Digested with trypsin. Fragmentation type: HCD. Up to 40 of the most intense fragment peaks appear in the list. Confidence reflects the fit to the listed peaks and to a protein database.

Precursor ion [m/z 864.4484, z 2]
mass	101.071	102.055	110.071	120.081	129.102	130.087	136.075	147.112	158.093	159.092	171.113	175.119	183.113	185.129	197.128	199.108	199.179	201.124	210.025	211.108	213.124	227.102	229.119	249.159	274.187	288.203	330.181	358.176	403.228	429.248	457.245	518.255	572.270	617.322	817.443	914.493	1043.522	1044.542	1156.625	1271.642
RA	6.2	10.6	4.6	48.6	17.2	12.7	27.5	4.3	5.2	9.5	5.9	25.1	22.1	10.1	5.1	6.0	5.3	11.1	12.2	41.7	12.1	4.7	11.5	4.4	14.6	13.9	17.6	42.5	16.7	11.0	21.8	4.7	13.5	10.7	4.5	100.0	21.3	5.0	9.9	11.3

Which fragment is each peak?
y1+ 175.119 | y2+ 274.187 | y3+ 403.228 | y4+ 518.255 | y5+ 617.322 | y7+ 817.443 | y8+ 914.493 | y9+ 1043.522 | y10+ 1156.625 | y11+ 1271.642 | b2+ 213.124 | b4+ 457.245 | b5+ 572.270 | y1-NH3+ 158.093 | a2+ 185.129 | int PT-CO 171.113 | int TV-H2O 183.113 | int PT 199.108 | int TV 201.124 | int EP 227.102 | int ID 229.119 | imm E 102.055

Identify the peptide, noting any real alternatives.
[+42.0106]-AVMIDLEPTVVDEVR
Reliability: almost certain
Also possible: none in contention

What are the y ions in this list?
y1, y2, y3, y4, y5, y7, y8, y9, y10 and y11.

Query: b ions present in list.
b2, b4 and b5.